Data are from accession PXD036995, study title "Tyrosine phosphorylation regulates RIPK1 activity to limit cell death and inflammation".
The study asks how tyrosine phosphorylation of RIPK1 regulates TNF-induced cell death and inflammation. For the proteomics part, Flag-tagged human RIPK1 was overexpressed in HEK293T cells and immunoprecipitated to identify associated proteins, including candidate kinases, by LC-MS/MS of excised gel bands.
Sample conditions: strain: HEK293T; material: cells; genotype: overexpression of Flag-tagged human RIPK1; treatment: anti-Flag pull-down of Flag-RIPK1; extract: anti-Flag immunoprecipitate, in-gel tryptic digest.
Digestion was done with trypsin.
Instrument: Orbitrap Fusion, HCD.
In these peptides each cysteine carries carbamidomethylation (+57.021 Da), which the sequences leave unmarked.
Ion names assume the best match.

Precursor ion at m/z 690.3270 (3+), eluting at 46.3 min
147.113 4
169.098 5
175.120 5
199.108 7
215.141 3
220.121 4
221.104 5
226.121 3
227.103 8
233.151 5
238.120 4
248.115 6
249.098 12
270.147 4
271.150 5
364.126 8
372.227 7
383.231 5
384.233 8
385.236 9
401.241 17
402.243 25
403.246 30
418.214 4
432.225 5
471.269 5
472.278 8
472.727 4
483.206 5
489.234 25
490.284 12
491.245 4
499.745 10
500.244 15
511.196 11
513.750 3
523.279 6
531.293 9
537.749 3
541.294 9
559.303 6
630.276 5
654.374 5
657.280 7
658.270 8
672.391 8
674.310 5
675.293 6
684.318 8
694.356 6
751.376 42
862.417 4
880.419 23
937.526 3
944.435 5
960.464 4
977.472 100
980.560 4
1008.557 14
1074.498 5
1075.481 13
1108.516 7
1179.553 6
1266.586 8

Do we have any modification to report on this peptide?
The answer is no.

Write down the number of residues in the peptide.
Residue count: 17.

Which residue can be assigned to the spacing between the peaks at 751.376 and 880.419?
Subtraction gives 129.043, which matches the residue mass of glutamate (E) (129.043).

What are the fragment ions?
175.120 [y(1)], 432.225 [y(3)], 531.293 [y(4)], 694.356 [y(5)], 751.376 [y(6)], 880.419 [y(7)], 977.472 [y(8)], 1108.516 [y(9)], 1179.553 [y(10)], 1266.586 [y(11)], 675.293 [b(5)], 862.417 [y(7)-H2O], 248.115 [b(2)-H2O], 249.098 [b(2)-NH3], 364.126 [b(3)-NH3], 511.196 [b(4)-NH3], 657.280 [b(5)-H2O], 658.270 [b(5)-NH3], 944.435 [b(8)-NH3], 1074.498 [b(9)-H2O], 1075.481 [b(9)-NH3], 537.749 [b(9)-H2O^2], 684.318 [precursor-H2O^3], 199.108 [internal PE-CO], 227.103 [internal PE], 418.214 [internal KSAM]

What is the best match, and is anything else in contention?
1. QHDFFKSAMPEGYVQER (confident)

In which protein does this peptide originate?
Green fluorescent protein (GFP, P42212, Aequorea victoria), residues 80 to 96.

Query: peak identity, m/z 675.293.
Peak m/z 675.293 -> b(5): the first 5 residues (QHDFF), charge 1+.

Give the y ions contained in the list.
y1, y3, y4, y5, y6, y7, y8, y9, y10 and y11.

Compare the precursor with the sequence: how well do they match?
Calculated m/z 690.3230 implies an error of +5.8 ppm.